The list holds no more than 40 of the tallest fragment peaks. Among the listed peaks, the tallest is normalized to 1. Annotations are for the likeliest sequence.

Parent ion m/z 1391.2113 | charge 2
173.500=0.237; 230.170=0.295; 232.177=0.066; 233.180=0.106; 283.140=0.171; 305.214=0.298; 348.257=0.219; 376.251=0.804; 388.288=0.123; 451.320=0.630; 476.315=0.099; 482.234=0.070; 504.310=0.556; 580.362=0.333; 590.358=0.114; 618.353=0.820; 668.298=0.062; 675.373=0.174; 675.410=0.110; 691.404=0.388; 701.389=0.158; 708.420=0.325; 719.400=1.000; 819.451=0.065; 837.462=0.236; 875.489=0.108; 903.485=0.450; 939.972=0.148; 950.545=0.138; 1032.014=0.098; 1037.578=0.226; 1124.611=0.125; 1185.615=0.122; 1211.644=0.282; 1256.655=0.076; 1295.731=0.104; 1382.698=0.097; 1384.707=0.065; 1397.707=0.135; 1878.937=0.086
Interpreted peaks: int(PGQ) (283.140) | cleaved tag (305.214) | a1 (348.257) | b1 (376.251) | y1 (451.320) | a2 (476.315) | int(PGQAQ) (482.234) | b2 (504.310) | y2 (580.362) | a3 (590.358) | b3 (618.353) | a4 (691.404) | b4-H2O (701.389) | y3 (708.420) | b4 (719.400) | y4-H2O (819.451) | y4 (837.462) | a6 (875.489) | b6 (903.485) | y15^2 (939.972) | y5 (950.545) | y17^2 (1032.014) | y6 (1037.578) | y7 (1124.611) | b9 (1185.615) | y8 (1211.644) | b10 (1256.655) | precursor-NH3^2 (1382.698) | b11 (1384.707) | y10 (1397.707) | y15 (1878.937)
Putative peptide: (+304.21)-AQNTPSPGQAQADSSSLEQEK(+304.21) (confidence 99%)
Formula: C103[13C]14H191N29[15N]4O44 | Error: +0.2 ppm | Intensity explained: 87% | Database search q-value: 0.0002 | Neutral mass: 2780.408 Da | Stretches of unproven order: P5-S6, P7-Q9, A12-D13

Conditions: Origin (species): Rattus norvegicus. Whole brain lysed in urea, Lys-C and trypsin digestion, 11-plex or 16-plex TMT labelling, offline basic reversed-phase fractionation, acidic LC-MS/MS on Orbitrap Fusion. Experimental condition: material: whole brain. The enzyme used for digestion was trypsin. Instrument and fragmentation method: Orbitrap Fusion, HCD.